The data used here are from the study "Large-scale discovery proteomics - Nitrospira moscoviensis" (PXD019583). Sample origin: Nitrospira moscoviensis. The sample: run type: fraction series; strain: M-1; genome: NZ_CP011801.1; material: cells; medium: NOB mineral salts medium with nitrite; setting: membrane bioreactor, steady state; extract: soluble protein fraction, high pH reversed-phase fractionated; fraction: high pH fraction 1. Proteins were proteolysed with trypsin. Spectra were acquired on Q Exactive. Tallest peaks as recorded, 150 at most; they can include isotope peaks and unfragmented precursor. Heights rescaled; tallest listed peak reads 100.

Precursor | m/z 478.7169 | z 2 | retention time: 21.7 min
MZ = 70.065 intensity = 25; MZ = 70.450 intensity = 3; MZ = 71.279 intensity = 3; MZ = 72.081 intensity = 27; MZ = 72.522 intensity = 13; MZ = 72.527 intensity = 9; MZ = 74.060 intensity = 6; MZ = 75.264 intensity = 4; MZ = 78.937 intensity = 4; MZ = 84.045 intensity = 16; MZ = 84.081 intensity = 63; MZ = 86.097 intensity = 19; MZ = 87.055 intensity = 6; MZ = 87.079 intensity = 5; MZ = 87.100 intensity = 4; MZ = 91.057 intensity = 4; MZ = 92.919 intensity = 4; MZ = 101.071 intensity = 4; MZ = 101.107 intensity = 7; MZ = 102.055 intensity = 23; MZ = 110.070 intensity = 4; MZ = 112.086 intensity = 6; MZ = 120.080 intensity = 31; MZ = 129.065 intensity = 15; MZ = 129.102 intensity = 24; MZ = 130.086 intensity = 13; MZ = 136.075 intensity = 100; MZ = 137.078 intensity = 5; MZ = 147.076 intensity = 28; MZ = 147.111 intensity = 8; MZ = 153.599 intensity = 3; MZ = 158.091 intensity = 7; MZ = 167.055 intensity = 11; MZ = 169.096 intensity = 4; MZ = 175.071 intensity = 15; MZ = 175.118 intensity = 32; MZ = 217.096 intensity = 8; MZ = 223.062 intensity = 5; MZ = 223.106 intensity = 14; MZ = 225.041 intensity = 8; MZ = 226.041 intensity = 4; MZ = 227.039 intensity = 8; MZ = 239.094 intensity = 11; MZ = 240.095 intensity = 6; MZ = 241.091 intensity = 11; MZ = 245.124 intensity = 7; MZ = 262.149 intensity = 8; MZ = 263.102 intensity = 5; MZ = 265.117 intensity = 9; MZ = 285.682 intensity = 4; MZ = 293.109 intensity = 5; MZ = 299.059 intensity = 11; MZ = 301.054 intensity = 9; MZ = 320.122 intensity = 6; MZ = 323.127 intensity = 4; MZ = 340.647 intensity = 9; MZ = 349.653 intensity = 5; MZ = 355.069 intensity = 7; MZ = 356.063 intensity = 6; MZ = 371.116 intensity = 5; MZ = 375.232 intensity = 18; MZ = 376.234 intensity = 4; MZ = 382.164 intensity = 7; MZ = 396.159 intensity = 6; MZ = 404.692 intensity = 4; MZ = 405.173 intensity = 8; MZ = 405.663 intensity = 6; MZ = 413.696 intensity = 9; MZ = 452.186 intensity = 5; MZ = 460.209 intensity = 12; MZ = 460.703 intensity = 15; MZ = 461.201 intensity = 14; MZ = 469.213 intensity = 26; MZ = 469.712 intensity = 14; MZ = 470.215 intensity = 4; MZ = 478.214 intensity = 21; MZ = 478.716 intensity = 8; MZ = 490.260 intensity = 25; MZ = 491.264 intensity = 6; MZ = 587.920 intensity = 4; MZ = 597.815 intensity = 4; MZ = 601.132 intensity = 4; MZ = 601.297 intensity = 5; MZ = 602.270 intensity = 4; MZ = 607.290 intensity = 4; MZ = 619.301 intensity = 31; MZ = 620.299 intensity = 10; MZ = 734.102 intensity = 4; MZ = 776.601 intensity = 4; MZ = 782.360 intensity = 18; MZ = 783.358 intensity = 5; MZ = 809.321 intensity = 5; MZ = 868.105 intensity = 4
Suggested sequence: SSYEDISR - 0.99
Calculated mass: 955.4247 Da | Share of listed intensity explained: 39% | Bonds covered: 6 of 7 | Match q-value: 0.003 | Protein's organism: Nitrospira moscoviensis | Termini: one end was not made by the enzyme
Peaks accounted for: 84.045 immonium E-H2O | 86.097 immonium L/I | 87.100 immonium L/I 13C | 102.055 immonium E | 112.086 immonium R-NH3 | 136.075 immonium Y | 137.078 immonium Y 13C | 147.076 a2 | 158.091 y1-NH3 | 175.071 b2 | 175.118 y1 | 245.124 y2-NH3 | 262.149 y2 | 320.122 b3-H2O | 375.232 y3 | 376.234 y3 13C | 478.716 precursor^2+ | 490.260 y4 | 491.264 y4 13C | 601.297 y5-H2O | 602.270 y5-NH3 | 619.301 y5 | 620.299 y5 13C | 782.360 y6 | 783.358 y6 13C